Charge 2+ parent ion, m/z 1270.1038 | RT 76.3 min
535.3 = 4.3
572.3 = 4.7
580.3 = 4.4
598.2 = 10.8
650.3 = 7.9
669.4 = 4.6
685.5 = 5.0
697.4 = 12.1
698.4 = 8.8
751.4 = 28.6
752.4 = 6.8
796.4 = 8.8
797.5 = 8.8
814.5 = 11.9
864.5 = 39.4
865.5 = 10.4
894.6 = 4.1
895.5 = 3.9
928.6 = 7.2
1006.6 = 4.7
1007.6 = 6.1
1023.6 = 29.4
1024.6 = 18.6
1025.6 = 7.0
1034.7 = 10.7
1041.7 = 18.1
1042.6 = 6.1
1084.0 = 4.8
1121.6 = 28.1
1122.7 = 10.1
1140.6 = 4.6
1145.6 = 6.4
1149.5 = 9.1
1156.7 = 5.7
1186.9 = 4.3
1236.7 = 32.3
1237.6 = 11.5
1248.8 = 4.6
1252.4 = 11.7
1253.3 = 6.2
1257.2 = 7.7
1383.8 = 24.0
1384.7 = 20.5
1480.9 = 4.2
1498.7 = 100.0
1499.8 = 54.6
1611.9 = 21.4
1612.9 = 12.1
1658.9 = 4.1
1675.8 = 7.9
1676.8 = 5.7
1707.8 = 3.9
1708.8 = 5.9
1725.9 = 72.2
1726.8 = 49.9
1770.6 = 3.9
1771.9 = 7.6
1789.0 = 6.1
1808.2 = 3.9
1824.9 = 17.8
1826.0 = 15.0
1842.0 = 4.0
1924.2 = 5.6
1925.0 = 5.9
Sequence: EINSGDVVNIDFDSGIITDETTGK
Confidence in the match: 99%
Mods: none | Calculated mass: 2538.1973 Da | Share of listed intensity explained: 85% | Protein's organism: Butyrivibrio fibrisolvens | Precursor neutral mass: 2538.193 Da | Residues the ladder does not order: E1-I2, N3-D6, G15-I16, E20-K24
Explained peaks: y5 = 535.3, y6 = 650.3, y7 = 751.4, y8 = 864.5, y10 = 1034.7, y11 = 1121.6, y12 = 1236.7, y13 = 1383.8, y14 = 1498.7, y15 = 1611.9, y16 = 1725.9, y17 = 1824.9, y18 = 1924.2, y22++ = 1149.5, b8 = 814.5, b9 = 928.6, b10 = 1041.7, b11 = 1156.7, b16 = 1675.8, b17 = 1789.0, y16-H2O = 1707.8, y16-NH3 = 1708.8, b6-H2O = 598.2, b7-H2O = 697.4, b8-H2O = 796.4, b8-NH3 = 797.5, b10-H2O = 1023.6, b16-NH3 = 1658.9, b17-NH3 = 1771.9, y7 iso1 = 752.4, y8 iso1 = 865.5, b10 iso1 = 1042.6, y11 iso1 = 1122.7, y12 iso1 = 1237.6, y13 iso1 = 1384.7, y14 iso1 = 1499.8, y15 iso1 = 1612.9, b16 iso1 = 1676.8, y16 iso1 = 1726.8, y17 iso1 = 1826.0, y18 iso1 = 1925.0

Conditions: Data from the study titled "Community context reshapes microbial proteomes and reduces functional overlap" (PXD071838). Proteolysis was carried out with trypsin. Fragmentation was carried out by CID. Fragment tolerance: 0.5 m/z.